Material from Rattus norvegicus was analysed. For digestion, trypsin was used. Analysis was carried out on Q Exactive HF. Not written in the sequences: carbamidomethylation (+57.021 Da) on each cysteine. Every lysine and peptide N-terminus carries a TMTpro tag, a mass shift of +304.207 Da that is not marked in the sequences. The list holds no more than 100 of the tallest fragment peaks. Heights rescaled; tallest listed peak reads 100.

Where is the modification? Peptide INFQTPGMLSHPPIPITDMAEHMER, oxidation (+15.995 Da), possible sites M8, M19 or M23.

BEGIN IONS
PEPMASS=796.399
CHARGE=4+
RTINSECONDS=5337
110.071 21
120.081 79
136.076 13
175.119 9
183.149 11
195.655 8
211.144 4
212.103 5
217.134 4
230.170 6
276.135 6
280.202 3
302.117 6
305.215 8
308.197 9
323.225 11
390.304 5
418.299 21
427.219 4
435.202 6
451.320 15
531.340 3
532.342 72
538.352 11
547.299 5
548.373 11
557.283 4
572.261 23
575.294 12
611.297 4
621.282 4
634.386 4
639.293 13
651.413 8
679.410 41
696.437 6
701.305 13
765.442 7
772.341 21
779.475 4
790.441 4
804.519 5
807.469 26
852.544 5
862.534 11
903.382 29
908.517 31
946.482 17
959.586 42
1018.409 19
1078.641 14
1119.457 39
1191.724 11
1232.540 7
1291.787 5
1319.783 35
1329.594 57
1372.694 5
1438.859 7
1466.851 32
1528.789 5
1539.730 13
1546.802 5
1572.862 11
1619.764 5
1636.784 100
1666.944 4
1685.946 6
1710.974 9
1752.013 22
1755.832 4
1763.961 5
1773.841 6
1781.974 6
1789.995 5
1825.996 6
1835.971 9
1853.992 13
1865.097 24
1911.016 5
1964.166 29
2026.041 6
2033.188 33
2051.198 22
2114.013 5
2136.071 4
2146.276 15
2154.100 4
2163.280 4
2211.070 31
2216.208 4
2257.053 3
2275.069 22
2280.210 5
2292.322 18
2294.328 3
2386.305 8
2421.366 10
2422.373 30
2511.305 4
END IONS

The site is M8, that is, INFQTPGM[+15.9949]LSHPPIPITDMAEHMER. The modification must be on M8, not on M19, to fit y9 at 1119.457, y11 at 1329.594 and y14 at 1636.784. Looking at y9 at 1119.457, y11 at 1329.594 and y14 at 1636.784, the match is with M8, not with M23.

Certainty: very high, 98%
Fragment assignments:
- y1, 175.12
- y3, 435.20
- y4, 572.26
- y5, 701.31
- y6, 772.34
- y7, 903.38
- y8, 1018.41
- y9, 1119.46
- y10, 1232.54
- y11, 1329.59
- y13, 1539.73
- y14, 1636.78
- y15, 1773.84
- y20, 2275.07
- b1, 418.30
- b2, 532.34
- b3, 679.41
- b4, 807.47
- b5, 908.52
- b11, 1546.80
- b14, 1853.99
- b18, 2280.21
- y14-NH3, 1619.76
- y15-H2O, 1755.83
- y19-CH4SO, 2114.01
- y20-CH4SO, 2211.07
- y20-H2O, 2257.05
- b4-NH3, 790.44
- b11-H2O, 1528.79
- b14-CH4SO, 1790.00
- b14-H2O, 1835.97
- b18-CH4SO, 2216.21
- a1, 390.30
- a3, 651.41
- a4, 779.48
- a14, 1826.00
- internal PI-CO, 183.15
- internal PI, 211.14
- internal FQ, 276.14
- internal PGM[+15.9949], 302.12
- internal PPI, 308.20
- internal PITD, 427.22
- internal PGM[+15.9949]LSH, 639.29
- immonium H, 110.07
- immonium F, 120.08
- intact tag, 305.22